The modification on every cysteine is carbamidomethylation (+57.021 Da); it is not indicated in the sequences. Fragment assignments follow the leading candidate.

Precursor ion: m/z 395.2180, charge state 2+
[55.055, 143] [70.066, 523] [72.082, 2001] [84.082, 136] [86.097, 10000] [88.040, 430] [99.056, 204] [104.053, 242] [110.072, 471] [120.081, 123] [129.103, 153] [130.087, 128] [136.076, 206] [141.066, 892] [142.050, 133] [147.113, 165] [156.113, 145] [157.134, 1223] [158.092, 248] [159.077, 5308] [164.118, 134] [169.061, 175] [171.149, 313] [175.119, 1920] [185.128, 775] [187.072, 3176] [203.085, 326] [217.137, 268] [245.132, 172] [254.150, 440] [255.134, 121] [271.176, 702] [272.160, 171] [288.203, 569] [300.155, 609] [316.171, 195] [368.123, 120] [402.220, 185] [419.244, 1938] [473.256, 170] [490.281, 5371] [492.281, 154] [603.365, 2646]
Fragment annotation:
imm(L/I): 86.097
a1: 88.040
imm(M): 104.053
int AL-CO: 157.134
y1-NH3: 158.092
a2: 159.077
b2-H2O: 169.061
y1: 175.119
int AL: 185.128
b2: 187.072
int AM: 203.085
int MI-CO: 217.137
int MI: 245.132
y2-NH3: 271.176
a3: 272.160
y2: 288.203
b3: 300.155
int LAM: 316.171
y3-NH3: 402.220
y3: 419.244
y4-NH3: 473.256
y4: 490.281
y5: 603.365
Peptide call: DALAMIR (confidence 99%)
Modifications: none
Calculated mass: 788.4215 Da
Explained intensity: 85%
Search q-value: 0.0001
Protein: Luciferase family protein (Pden_0230, A1AYK0)
Location: 182-188
Neutral mass: 788.421 Da
Residues whose order the peaks leave open: D1-A2

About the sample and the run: The sample under study is from Paracoccus denitrificans PD1222. Mid-exponential cells in minimal medium with succinate or glycolate; SDS lysis with heat and sonication, TCEP reduction, iodoacetamide alkylation, SP3 cleanup, trypsin digestion, C18 desalting; LC-MS/MS on Q Exactive. Recorded for this sample: strain: PD1222; material: cells; time: mid-exponential phase; extract: SDS lysate, tryptic peptides (SP3). Digestion enzyme: trypsin. Measured on Q Exactive.